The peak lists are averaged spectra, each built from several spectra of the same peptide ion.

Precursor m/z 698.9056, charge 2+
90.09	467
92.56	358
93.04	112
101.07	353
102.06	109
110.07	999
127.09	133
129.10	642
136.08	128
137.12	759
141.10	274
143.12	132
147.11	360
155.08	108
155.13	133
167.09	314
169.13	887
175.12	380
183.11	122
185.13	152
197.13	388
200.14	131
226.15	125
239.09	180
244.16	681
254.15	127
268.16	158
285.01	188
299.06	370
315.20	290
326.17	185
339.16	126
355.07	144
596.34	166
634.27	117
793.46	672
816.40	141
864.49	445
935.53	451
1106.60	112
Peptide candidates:
- PVEK(+8)AAPAPAAAAPK, probability 99%
Modifications: a heavy SILAC label on K4; Chemical formula: C57[13C]6H105N15[15N]2O18; Calculated mass: 1395.7965 Da; Backbone bonds with an ion: 8 of 14; Protein: PTS system mannose-specific EIIAB component (manX, P69797); Position in protein: 133-147; Taxon: Escherichia coli
Peak identities:
mz,ion
169.13,a2
244.16,y2
793.46,y9
129.10,y1-H2O
935.53,y11
864.49,y10
197.13,b2
147.11,y1
315.20,y3
326.17,b3
226.15,y2-H2O
102.06,imm(E)

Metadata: Sample species: Escherichia coli. The fragmentation method was HCD.